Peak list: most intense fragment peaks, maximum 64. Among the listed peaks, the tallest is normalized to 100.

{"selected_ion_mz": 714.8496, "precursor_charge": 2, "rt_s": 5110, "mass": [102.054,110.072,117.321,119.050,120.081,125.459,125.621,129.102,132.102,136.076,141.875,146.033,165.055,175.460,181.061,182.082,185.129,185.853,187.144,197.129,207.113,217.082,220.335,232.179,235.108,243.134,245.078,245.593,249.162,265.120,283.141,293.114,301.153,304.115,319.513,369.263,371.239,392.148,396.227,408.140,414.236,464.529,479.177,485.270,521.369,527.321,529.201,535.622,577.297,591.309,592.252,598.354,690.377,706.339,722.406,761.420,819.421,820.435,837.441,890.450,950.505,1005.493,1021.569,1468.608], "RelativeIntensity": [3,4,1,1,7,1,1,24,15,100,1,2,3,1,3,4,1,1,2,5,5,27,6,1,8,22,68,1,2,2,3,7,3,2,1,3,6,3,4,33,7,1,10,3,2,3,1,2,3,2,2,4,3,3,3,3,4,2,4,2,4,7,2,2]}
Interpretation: DEYALDGKIYEL
Match confidence: 99%
Elemental formula: C65H97N13O23; Calculated monoisotopic mass: 1427.6820 Da; Error: +1.8 ppm; Share of listed intensity explained: 73%; From protein: Rho GTPase-activating protein 5 (ARHGAP5, Q13017); Neutral mass: 1427.685 Da; Order taken from the database: D1-E2, G7-I9, Y10-E11
Fragment matches: 102.05 is imm E, 132.10 is y1, 136.08 is imm Y, 185.13 is internal AL, 207.11 is internal YA-28, 217.08 is a2, 235.11 is internal YA, 243.13 is y2-18, 245.08 is b2, 265.12 is internal EY-28, 293.11 is internal EY, 301.15 is internal DGK, 408.14 is b3, 414.24 is internal LDGK, 479.18 is b4, 592.25 is b5, 706.34 is prec-17^2, 722.41 is y6, 819.42 is y7-18, 837.44 is y7, 950.51 is y8, 1005.49 is b9, 1021.57 is y9

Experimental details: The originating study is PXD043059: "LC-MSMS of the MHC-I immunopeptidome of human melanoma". Sample organism: Homo sapiens. Conditions of this sample: extract: MHC class I immunoprecipitated peptides. No protease was added before measurement. Acquisition instrument: orbitrap.